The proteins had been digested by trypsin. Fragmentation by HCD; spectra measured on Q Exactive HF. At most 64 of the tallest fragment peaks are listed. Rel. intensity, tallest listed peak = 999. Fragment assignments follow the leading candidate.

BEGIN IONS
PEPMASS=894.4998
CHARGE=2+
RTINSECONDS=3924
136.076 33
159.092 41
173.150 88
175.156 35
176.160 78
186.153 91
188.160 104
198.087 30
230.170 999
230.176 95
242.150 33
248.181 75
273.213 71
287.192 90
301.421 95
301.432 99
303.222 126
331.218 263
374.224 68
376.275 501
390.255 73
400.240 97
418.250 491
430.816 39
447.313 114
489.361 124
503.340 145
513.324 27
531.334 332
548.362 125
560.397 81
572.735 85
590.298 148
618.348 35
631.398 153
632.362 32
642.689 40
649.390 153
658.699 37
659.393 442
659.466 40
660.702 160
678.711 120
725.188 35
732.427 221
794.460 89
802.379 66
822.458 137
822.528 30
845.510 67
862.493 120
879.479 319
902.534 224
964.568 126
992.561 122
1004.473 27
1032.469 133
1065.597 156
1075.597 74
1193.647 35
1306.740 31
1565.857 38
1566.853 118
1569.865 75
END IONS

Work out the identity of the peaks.
Imm-Y at 136.076; tag ion at 230.170; int. LQ at 242.150; a1+ at 303.222; b1+ at 331.218; y1+ at 376.275; a2+ at 390.255; b2-H2O+ at 400.240; b2+ at 418.250; y2+ at 489.361; a3+ at 503.340; b3-H2O+ at 513.324; b3+ at 531.334; a4+ at 631.398; y3-NH3+ at 632.362; y3+ at 649.390; b4+ at 659.393; y4-CH4SO+ at 732.427; a5+ at 794.460; b5+ at 822.458; y5-CH4SO+ at 845.510; precursor-CH4SO++ at 862.493; b6+ at 879.479; y6-CH4SO+ at 902.534; a7+ at 964.568; b7+ at 992.561; y7-CH4SO+ at 1065.597; b8-CH4SO+ at 1075.597; y8-CH4SO+ at 1193.647; y9-CH4SO+ at 1306.740

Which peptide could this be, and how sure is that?
(tmt)-TSLQYGIM(ox)C(cam)LK(tmt)
Probability correct: 0.99

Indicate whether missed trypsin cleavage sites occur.
Missed sites: 0.